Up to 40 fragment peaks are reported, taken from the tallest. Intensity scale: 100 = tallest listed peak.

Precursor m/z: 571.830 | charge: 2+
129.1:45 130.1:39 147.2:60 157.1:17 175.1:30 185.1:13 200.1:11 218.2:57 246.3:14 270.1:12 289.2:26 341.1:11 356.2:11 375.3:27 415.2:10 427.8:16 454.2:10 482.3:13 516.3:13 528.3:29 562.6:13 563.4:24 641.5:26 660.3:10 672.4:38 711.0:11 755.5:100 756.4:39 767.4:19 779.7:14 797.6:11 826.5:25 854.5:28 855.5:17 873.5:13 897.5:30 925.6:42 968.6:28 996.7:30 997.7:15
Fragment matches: y1+ +K = 147.2, y2+ +A = 218.2, y3+ +A = 289.2, b3+ +REE = 415.2, b4+ +L = 528.3, b5+ +L = 641.5, b6+ +N = 755.5, b7+ +V = 854.5, b7++ = 427.8, b8+ +A = 925.6, b9+ +A = 996.7, y2-H2O+ = 200.1, a7+ = 826.5, a1+ or y1-H2O+ = 129.1, y9-H2O+ or a9+ = 968.6, b6+ M+1 = 756.4, b7+ M+1 = 855.5, b9+ M+1 = 997.7
Hits:
* REELLNVAAK | very high, 99%
Elemental formula: C49H87N15O16
Share of listed intensity explained: 61%
Bonds covered: 7 of 9
Source protein: Transcriptional regulatory protein (Possibly TetR-family) (MSMEI_0116, I7FCH9)
Location: 12-21
Species: Mycolicibacterium smegmatis
Observed mass: 1141.645 Da
Order not shown by the fragments: R1-E3

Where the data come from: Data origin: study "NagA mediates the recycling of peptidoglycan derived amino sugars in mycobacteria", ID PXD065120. The sample material stems from Mycolicibacterium smegmatis. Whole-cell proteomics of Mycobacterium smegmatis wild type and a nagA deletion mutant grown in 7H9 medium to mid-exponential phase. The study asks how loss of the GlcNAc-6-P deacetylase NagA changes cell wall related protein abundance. Recorded for this sample: material: whole cells; medium: Middlebrook 7H9; time: mid-exponential phase (OD600 0.8); genotype: wild type. Proteins were cut into peptides with trypsin. The mass spectrometer used for acquisition was Orbitrap Fusion. Fragment tolerance: 0.5 m/z.